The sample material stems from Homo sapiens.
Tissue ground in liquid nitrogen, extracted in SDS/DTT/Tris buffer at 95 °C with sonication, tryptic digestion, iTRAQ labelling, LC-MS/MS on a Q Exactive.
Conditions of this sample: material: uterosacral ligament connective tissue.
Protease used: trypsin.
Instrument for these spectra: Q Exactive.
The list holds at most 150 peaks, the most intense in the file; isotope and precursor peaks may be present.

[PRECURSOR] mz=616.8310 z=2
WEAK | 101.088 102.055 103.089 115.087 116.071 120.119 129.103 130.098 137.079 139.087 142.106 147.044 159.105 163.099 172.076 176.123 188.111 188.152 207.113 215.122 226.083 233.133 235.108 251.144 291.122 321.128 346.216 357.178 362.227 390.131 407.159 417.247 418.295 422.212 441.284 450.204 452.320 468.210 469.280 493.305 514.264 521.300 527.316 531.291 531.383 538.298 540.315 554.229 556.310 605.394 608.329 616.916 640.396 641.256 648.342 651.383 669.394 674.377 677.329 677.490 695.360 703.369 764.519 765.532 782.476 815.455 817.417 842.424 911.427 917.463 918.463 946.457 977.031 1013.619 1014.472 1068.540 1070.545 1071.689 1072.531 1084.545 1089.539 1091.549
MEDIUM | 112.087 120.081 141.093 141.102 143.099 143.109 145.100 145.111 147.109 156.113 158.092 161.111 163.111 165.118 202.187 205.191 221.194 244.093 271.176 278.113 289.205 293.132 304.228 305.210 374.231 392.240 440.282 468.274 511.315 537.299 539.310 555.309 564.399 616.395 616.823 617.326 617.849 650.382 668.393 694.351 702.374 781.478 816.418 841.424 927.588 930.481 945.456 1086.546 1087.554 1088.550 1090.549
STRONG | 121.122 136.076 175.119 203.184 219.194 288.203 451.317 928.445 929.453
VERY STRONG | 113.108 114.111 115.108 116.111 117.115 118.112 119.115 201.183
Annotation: y1 175.119 | y2 288.203 | y3 417.247 | y4 531.291 | y5 694.351 | y6 841.424 | b1 392.240 | b2 539.310 | b3 702.374 | b4 816.418 | b5 945.456 | y1-NH3 158.092 | y2-NH3 271.176 | y4-NH3 514.264 | y5-NH3 677.329 | b2-H2O 521.300 | b5-NH3 928.445 | a2 511.315 | a3 674.377 | a5 917.463 | prec-NH3^2 608.329 | int(NEL) 357.178 | int(YNE) 407.159 | imm. E 102.055 | imm. R-NH3 112.087 | imm. Y 136.076 | whole tag 305.210 | tag reporter 113.108 | tag reporter 114.111 | tag reporter 115.108 | tag reporter 116.111 | tag reporter 117.115 | tag reporter 118.112 | tag reporter 119.115 | tag reporter 120.119 | tag reporter 121.122 | imm. Y iso1 137.079 | y1 iso1 176.123 | y2 iso1 289.205 | b2 iso1 540.315 | y5 iso1 695.360 | b4 iso1 817.417 | y6 iso1 842.424 | a5 iso1 918.463 | b5-NH3 iso1 929.453 | b5 iso1 946.457
Top hit: (+304.21)-SFYNELR
Confidence in the match: confident, 99%
PTMs: an iTRAQ 8-plex tag on the N-terminus | Theoretical neutral mass: 1231.6504 Da | Matched intensity: 62% | Cleavages seen: 6 of 6 | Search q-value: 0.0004 | Measured neutral mass: 1231.647 Da